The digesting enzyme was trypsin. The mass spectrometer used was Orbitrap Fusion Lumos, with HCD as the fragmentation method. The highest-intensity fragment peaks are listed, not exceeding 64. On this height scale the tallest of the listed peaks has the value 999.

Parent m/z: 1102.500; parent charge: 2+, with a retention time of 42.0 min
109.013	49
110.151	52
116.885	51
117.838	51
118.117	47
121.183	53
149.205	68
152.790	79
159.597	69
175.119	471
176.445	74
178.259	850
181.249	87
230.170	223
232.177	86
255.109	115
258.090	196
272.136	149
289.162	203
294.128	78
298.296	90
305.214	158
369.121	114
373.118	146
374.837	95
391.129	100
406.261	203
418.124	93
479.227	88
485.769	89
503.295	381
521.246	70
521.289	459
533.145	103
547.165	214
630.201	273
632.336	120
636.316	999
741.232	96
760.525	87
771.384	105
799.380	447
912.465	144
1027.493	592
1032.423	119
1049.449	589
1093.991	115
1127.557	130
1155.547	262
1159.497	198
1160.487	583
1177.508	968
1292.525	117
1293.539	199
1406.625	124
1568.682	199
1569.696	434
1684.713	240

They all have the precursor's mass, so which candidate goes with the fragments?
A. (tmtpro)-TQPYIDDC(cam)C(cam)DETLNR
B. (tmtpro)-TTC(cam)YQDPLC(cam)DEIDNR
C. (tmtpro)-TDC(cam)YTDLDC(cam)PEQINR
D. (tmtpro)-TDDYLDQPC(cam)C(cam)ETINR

Option D.

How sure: 99%
Matched peaks: 175.119 [y1] | 289.162 [y2] | 503.295 [y4] | 632.336 [y5] | 1049.449 [y8] | 1177.508 [y9] | 1292.525 [y10] | 1568.682 [y12] | 406.261 [b1] | 521.289 [b2] | 636.316 [b3] | 799.380 [b4] | 912.465 [b5] | 1027.493 [b6] | 1155.547 [b7] | 272.136 [y2-NH3] | 1032.423 [y8-NH3] | 1159.497 [y9-H2O] | 1160.487 [y9-NH3] | 771.384 [a4] | 1127.557 [a7] | 1093.991 [prec-NH3^2] | 258.090 [internal PC(cam)] | 373.118 [internal C(cam)ET-H2O] | 391.129 [internal C(cam)ET] | 418.124 [internal PC(cam)C(cam)] | 547.165 [internal PC(cam)C(cam)E] | 305.214 [whole tag]